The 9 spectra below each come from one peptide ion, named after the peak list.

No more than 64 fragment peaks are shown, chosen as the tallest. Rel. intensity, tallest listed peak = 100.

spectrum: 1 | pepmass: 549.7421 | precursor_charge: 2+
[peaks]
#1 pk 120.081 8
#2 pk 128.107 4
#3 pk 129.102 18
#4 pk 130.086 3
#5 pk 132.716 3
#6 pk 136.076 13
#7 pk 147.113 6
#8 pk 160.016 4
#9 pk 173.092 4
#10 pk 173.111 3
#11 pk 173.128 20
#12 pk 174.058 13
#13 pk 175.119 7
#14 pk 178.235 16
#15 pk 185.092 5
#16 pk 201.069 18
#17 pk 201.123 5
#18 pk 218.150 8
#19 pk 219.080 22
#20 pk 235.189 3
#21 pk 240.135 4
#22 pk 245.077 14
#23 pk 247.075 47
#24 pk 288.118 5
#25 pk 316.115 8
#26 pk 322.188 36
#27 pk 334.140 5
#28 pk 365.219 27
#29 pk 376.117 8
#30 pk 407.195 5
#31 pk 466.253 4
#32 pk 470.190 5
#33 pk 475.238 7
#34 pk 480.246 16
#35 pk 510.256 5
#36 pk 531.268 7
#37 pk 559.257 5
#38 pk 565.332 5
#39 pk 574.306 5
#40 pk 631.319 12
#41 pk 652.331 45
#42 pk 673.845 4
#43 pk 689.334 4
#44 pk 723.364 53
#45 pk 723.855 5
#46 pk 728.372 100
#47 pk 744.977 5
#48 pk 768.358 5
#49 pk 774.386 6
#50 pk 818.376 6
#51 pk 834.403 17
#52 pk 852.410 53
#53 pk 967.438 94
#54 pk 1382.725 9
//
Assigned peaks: 147.11 (y1 +K) | 218.15 (y2 +A) | 365.22 (y3 +F) | 480.25 (y4 +D) | 652.33 (y6 +TA) | 723.36 (y7 +A) | 852.41 (y8 +E) | 967.44 (y9 +D) | 247.08 (b2 +MD) | 376.12 (b3 +E) | 129.10 (y1-18) | 130.09 (y1-17) | 201.12 (y2-17) | 834.40 (y8-18) | 219.08 (a2) | 173.09 (int AT) | 245.08 (int DE) | 288.12 (int TAD) | 316.12 (int DEA) | 334.14 (int ADF) | 120.08 (immonium F)
Peptide matches:
* MDEATADFAK 0.99
Molecular formula: C46H71N11O18S | Share of listed intensity explained: 57% | Organism: Trichoplusia ni | Precursor neutral mass: 1097.470 Da

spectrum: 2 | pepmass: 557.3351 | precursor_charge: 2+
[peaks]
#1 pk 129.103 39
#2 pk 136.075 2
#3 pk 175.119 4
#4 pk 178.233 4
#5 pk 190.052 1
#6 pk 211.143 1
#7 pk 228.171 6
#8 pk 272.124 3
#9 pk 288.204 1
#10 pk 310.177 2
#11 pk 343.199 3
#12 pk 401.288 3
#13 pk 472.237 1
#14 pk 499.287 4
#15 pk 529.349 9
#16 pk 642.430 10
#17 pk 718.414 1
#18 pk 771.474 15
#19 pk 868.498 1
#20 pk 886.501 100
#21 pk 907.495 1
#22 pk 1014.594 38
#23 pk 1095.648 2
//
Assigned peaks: 175.12 (y1 +R) | 288.20 (y2 +L) | 401.29 (y3 +L) | 529.35 (y4 +Q) | 642.43 (y5 +I) | 771.47 (y6 +E) | 886.50 (y7 +D) | 1014.59 (y8 +K) | 228.17 (b2 +VK) | 343.20 (b3 +D) | 472.24 (b4 +E) | 868.50 (y7-18) | 499.29 (y8-17(2+)) | 211.14 (b2-17)
Peptide matches:
* VKDEIQLLR 0.99
Molecular formula: C49H88N14O15 | Share of listed intensity explained: 78% | Organism: Trichoplusia ni | Precursor neutral mass: 1112.656 Da

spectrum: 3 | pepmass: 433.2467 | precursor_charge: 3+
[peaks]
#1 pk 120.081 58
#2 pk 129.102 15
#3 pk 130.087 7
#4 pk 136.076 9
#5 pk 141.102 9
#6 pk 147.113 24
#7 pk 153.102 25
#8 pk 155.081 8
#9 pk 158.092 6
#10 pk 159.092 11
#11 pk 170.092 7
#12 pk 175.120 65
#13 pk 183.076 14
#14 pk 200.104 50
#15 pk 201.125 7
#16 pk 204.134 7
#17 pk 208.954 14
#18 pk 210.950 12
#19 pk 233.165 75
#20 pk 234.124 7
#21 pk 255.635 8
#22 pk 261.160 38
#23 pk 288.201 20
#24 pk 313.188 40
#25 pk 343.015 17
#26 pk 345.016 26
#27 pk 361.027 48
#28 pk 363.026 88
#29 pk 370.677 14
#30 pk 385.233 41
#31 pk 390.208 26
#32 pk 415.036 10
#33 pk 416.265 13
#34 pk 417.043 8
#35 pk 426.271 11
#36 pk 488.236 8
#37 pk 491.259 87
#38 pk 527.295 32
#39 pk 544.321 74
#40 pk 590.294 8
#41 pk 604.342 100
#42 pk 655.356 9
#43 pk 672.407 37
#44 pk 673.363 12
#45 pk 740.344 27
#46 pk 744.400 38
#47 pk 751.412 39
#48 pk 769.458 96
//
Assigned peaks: 175.12 (y1 +R) | 288.20 (y2 +L) | 416.27 (y3 +Q) | 544.32 (y4 +Q) | 673.36 (y5 +E) | 744.40 (y6 +A) | 200.10 (b2 +AQ) | 313.19 (b3 +L) | 426.27 (b4 +L) | 158.09 (y1-17) | 527.30 (y4-17) | 655.36 (y5-18) | 183.08 (b2-17)
Peptide matches:
* AQLLQAEQQLR 0.99
Molecular formula: C55H96N18O18 | Share of listed intensity explained: 27% | Precursor neutral mass: 1296.718 Da

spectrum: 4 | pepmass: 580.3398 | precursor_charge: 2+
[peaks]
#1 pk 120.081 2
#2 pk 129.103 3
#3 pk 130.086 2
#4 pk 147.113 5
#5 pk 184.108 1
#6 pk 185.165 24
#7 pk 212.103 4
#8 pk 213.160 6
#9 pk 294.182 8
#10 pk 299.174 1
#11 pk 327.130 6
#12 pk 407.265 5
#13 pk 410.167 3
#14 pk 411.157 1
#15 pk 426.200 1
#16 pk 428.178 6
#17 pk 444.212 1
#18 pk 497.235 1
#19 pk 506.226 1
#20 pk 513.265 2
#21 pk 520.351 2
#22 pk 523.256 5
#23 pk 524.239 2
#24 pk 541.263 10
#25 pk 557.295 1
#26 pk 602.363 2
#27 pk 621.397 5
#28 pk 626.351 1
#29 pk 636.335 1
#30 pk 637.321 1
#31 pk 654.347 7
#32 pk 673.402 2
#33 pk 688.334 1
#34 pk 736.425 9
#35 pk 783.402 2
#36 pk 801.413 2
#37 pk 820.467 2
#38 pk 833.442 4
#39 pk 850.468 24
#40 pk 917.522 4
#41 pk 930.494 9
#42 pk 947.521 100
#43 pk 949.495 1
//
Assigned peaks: 147.11 (y1 +K) | 294.18 (y2 +F) | 407.27 (y3 +I) | 520.35 (y4 +I) | 621.40 (y5 +T) | 736.43 (y6 +D) | 850.47 (y7 +N) | 947.52 (y8 +P) | 213.16 (b2 +LV) | 129.10 (y1-18) | 130.09 (y1-17) | 833.44 (y7-17) | 930.49 (y8-17) | 185.17 (a2) | 184.11 (int PN-28) | 212.10 (int PN) | 327.13 (int PND) | 426.20 (int VPND) | 428.18 (int PNDT) | 444.21 (int NDTI) | 541.26 (int PNDTI) | 654.35 (int PNDTII) | 120.08 (immonium F)
Peptide matches:
* LVPNDTIIFK 0.99
Molecular formula: C55H90N12O15 | Share of listed intensity explained: 87% | Organism: Trichoplusia ni | Precursor neutral mass: 1158.665 Da

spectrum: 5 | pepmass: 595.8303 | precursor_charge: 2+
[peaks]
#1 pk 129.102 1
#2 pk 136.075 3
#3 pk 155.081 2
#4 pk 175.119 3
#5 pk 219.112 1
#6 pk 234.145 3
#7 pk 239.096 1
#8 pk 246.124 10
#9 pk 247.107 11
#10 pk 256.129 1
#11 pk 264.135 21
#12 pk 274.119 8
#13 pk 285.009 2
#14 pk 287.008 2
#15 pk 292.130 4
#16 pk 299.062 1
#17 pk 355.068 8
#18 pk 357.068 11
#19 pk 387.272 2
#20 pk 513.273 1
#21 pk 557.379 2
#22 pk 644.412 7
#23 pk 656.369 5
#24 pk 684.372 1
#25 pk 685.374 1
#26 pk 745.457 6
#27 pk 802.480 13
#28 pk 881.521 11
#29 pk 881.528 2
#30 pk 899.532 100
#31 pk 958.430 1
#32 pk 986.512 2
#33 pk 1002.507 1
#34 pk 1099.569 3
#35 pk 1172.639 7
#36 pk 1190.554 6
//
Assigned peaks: 175.12 (y1 +R) | 387.27 (y3 +LV) | 557.38 (y5 +AV) | 644.41 (y6 +S) | 745.46 (y7 +T) | 802.48 (y8 +G) | 899.53 (y9 +P) | 292.13 (b2 +QY) | 881.52 (y9-18) | 274.12 (b2-18) | 264.14 (a2) | 155.08 (int PG) | 256.13 (int PGT) | 136.08 (immonium Y)
Peptide matches:
* QYPGTSAVLVR 0.99
Molecular formula: C53H87N15O16 | Share of listed intensity explained: 69% | Precursor neutral mass: 1189.646 Da

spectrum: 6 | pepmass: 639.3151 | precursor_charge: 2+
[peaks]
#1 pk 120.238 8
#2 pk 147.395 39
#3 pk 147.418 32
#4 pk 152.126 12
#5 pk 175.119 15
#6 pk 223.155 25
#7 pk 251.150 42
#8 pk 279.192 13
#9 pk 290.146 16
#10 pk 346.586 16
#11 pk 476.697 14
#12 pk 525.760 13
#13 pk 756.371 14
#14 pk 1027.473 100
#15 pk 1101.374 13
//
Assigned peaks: 175.12 (y1 +R) | 290.15 (y2 +D) | 756.37 (y6) | 1027.47 (y9 +EAA) | 251.15 (b2 +HL) | 223.16 (a2)
Peptide matches:
* HLEAAHTLDDR 0.90
Molecular formula: C53H84N18O19 | Share of listed intensity explained: 57% | Precursor neutral mass: 1276.616 Da

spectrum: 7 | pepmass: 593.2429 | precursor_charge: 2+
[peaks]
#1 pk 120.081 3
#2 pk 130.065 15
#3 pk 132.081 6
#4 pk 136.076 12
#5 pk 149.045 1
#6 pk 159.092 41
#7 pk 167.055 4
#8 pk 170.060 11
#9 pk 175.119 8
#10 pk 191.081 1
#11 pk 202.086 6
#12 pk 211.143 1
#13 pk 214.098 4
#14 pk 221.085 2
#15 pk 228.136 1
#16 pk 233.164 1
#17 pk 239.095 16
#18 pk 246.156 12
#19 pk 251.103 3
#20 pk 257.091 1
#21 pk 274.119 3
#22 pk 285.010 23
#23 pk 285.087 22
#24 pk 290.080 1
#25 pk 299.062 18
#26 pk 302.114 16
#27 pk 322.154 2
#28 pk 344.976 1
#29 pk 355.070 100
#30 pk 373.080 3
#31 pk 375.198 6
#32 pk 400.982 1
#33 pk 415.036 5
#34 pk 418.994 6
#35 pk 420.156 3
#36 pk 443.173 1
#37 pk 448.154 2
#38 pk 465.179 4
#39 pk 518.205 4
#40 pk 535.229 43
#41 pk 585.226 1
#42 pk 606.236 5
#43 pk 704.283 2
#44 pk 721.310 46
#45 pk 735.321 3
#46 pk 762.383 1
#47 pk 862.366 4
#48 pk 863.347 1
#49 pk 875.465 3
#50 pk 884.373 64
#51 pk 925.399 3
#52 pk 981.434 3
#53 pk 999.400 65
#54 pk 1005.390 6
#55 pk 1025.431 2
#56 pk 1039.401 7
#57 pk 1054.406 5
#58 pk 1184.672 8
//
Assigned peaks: 175.12 (y1 +R) | 246.16 (y2 +A) | 375.20 (y3 +E) | 535.23 (y4 +C[+57.0215]) | 721.31 (y5 +W) | 884.37 (y6 +Y) | 999.40 (y7 +D) | 302.11 (b2 +WD) | 465.18 (b3 +Y) | 518.21 (y4-17) | 704.28 (y5-17) | 274.12 (a2) | 290.08 (int C[+57.0215]E) | 136.08 (immonium Y) | 159.09 (immonium W)
Peptide matches:
* WDYWC[+57.0215]EAR 0.99
Molecular formula: C54H68N14O15S | Share of listed intensity explained: 51% | Organism: Trichoplusia ni | Precursor neutral mass: 1184.471 Da

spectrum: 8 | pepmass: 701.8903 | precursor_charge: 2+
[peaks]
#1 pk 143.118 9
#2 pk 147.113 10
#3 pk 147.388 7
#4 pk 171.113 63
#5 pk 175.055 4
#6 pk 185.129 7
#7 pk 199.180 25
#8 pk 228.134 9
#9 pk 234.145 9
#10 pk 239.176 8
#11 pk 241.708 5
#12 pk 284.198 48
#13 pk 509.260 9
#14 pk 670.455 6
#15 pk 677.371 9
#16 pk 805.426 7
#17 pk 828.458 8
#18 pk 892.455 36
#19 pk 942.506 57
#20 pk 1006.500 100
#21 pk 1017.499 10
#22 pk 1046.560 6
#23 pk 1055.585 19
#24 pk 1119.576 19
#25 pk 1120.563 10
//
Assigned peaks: 147.11 (y1 +K) | 677.37 (y6) | 805.43 (y7 +Q) | 892.46 (y8 +S) | 1006.50 (y9 +N) | 1119.58 (y10 +I) | 171.11 (b2 +VA) | 284.20 (b3 +L) | 828.46 (y8-64) | 942.51 (y9-64) | 1055.59 (y10-64) | 143.12 (a2) | 185.13 (int AL) | 228.13 (int IN)
Peptide matches:
* VALINSQAM[+15.9949]QALK 0.99
Molecular formula: C60H107N17O19S | Share of listed intensity explained: 80% | Organism: Trichoplusia ni | Precursor neutral mass: 1401.766 Da

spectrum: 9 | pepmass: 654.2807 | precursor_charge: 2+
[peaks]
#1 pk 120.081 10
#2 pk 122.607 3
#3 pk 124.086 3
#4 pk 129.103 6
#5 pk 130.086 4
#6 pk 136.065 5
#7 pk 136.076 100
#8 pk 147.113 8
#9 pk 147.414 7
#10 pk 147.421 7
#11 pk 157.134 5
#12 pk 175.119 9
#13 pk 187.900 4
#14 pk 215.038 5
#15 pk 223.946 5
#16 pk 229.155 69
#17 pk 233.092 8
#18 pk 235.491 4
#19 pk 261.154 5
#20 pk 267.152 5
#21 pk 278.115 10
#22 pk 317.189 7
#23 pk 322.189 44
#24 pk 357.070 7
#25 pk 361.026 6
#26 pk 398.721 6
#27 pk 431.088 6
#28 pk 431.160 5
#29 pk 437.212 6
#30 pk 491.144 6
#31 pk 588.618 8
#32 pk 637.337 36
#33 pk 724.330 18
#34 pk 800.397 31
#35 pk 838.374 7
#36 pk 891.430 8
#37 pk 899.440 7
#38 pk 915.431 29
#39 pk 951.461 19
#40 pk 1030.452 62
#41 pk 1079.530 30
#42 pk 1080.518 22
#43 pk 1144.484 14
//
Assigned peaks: 175.12 (y1 +R) | 322.19 (y2 +F) | 437.21 (y3 +D) | 637.34 (y5 +SL) | 800.40 (y6 +Y) | 915.43 (y7 +D) | 1030.45 (y8 +D) | 1144.48 (y9 +N) | 278.12 (b2 +YN) | 491.14 (b4-17) | 120.08 (immonium F) | 136.08 (immonium Y)
Peptide matches:
* YNDDYSLDFR 0.99
Molecular formula: C58H78N14O21 | Share of listed intensity explained: 54% | Organism: Trichoplusia ni | Precursor neutral mass: 1306.547 Da

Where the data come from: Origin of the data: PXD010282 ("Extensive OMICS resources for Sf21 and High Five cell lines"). The study covers Spodoptera frugiperda and Trichoplusia ni. Digest: trypsin. Peaks come from MaxQuant's processed lists, in which most multiply charged fragments are given as 1+.